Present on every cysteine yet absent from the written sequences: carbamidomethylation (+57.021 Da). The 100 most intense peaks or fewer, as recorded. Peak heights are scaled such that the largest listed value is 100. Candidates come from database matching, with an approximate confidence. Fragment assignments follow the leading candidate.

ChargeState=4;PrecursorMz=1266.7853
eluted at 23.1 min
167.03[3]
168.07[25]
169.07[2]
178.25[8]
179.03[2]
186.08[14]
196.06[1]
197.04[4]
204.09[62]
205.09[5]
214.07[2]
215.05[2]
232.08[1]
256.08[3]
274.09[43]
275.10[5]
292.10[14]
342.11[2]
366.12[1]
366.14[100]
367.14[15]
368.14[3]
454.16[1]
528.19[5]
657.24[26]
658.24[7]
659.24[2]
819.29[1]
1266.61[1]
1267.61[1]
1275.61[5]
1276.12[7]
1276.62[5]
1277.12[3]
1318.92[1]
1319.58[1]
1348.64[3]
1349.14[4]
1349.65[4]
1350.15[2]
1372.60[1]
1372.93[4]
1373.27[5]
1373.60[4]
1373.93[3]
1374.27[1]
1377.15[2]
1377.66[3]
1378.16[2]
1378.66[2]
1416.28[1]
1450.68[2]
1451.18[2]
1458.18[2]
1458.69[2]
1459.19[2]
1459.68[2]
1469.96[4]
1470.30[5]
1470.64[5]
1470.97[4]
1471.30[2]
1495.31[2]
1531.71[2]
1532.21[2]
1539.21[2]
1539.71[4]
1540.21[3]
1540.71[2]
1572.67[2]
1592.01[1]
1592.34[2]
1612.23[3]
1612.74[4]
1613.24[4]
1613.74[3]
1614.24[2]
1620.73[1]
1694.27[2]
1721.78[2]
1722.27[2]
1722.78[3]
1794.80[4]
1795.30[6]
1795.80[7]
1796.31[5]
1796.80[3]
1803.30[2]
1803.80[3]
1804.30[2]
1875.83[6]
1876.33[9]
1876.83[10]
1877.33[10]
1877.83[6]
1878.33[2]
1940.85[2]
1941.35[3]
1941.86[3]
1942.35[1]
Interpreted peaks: nothing assigned
Proposed sequence: unknown

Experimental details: The biological material was derived from Homo sapiens. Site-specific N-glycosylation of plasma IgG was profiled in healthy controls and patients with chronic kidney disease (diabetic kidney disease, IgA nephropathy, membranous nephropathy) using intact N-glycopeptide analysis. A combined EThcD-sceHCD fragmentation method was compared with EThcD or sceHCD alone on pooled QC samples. Proteolysis: trypsin. Instrument and fragmentation method: Orbitrap Fusion Lumos, HCD.